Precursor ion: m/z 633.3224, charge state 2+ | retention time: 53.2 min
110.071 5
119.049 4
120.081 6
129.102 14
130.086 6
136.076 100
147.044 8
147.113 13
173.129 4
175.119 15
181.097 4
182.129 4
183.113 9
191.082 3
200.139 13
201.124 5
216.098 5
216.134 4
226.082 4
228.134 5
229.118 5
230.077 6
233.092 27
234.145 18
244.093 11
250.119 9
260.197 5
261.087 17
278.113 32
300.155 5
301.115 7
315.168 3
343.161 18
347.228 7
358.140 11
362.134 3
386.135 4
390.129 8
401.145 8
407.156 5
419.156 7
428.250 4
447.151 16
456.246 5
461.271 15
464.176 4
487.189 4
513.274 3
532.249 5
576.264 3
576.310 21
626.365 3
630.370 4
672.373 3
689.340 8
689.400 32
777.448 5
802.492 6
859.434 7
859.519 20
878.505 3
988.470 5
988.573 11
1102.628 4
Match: YNEGIIDNLSK (0.99)
Mods: none
Precursor mass error: +0.2 ppm
Cleavages seen: 7 of 10
Source protein: Steroid 17-alpha-hydroxylase/17,20 lyase (CYP17A1, P05093)
Residues: 201-211
Organism: Homo sapiens
Measured neutral mass: 1264.630 Da
Order not fixed by the main ion series: Y1-N2, I5-D7
Fragment assignments: 129.102 [y1-H2O] | 130.086 [y1-NH3] | 136.076 [immonium Y] | 147.113 [y1] | 173.129 [int. LS-CO] | 183.113 [int. LS-H2O] | 200.139 [int. NL-CO] | 201.124 [int. LS] | 216.098 [int. NE-CO] | 216.134 [y2-H2O] | 226.082 [int. NE-H2O] | 228.134 [int. NL] | 229.118 [int. ID] | 230.077 [int. DN] | 234.145 [y2] | 244.093 [int. NE] | 250.119 [a2] | 261.087 [b2-NH3] | 278.113 [b2] | 300.155 [int. EGI] | 301.115 [int. NEG] | 315.168 [int. NLS] | 343.161 [int. IDN] | 347.228 [y3] | 390.129 [b3-NH3] | 407.156 [b3] | 447.151 [b4-NH3] | 456.246 [int. IIDN] | 461.271 [y4] | 464.176 [b4]

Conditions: Origin (species): Homo sapiens. Recorded for this sample: clinical group: histologically normal; time: adult; material: adrenal gland; extract: SDS-PAGE gel protein fractionation; method: gel fractionation, LTQ Orbitrap Elite; fraction: 17. Fragmentation mode: HCD.